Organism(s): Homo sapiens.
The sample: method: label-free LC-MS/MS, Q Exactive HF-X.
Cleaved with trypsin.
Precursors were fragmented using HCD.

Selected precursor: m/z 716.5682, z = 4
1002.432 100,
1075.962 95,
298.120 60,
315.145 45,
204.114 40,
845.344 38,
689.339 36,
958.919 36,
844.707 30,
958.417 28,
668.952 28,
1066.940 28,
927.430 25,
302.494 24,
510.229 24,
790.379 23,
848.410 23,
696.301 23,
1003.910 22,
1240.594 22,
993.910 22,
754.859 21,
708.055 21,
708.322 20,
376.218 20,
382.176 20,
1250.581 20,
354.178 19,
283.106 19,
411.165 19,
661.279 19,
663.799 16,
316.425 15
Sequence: WQQGNVFSC[Cysteinyl]SVMHEALHNHYTQK - 0.40
Peak labels: {"376.22": "y3", "790.38": "y6", "927.43": "y7", "1240.59": "y10", "689.34": "y11^2+", "754.86": "y12^2+", "958.92": "y15^2+", "1002.43": "y16^2+", "1075.96": "y17^2+", "315.15": "b2", "993.91": "y16-NH3^2+", "1066.94": "y17-H2O^2+", "298.12": "b2-NH3", "696.30": "b6-NH3"}